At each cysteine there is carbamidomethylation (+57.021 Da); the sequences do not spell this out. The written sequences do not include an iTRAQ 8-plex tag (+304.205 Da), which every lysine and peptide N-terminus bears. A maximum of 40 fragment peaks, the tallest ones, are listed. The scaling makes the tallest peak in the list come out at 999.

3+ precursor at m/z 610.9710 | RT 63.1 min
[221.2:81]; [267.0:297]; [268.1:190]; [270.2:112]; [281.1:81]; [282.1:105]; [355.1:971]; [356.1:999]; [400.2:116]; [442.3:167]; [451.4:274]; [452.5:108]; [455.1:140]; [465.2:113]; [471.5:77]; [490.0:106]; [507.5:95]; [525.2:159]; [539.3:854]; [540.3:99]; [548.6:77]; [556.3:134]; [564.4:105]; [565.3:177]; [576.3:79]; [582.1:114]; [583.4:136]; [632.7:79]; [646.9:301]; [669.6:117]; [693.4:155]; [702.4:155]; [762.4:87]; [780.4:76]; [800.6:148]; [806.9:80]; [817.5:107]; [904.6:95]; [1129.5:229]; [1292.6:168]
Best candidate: CVESFSDYPPLGR
Conf.: 99%
Other contenders: -
Modifications: only the fixed ones
Chemical formula: C74[13C]7H123N20[15N]O25S
Calculated monoisotopic mass: 1829.8925 Da
Mass error: -0.7 ppm
Cleavages seen: 10 of 12
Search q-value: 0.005
Measured neutral mass: 1829.891 Da
Stretches of unproven order: P10-L11, G12-R13
Peak assignments: 539.3 [y5], 646.9 [b8^2], 1129.5 [b7], 565.3 [b7^2], 1292.6 [b8], 442.3 [y4], 702.4 [y6], 693.4 [b3], 800.6 [b11^2], 556.3 [b7-H2O^2], 400.2 [y7-H2O^2], 465.2 [b1], 270.2 [y5^2], 817.5 [y7], 564.4 [b2], 540.3 [y5+i], 904.6 [y8], 762.4 [b4-H2O], 780.4 [b4]

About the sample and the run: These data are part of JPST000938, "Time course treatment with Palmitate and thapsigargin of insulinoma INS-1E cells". The sample material stems from Rattus rattus. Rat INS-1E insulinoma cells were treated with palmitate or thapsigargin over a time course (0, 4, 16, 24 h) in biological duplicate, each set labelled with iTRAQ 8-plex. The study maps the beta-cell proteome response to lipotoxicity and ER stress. Conditions of this sample: material: INS-1E insulinoma cells; strain: INS-1E. Digestion: trypsin. Fragmentation by CID; spectra measured on LTQ Orbitrap Velos. The fragment scans are low resolution (about ±0.5 m/z).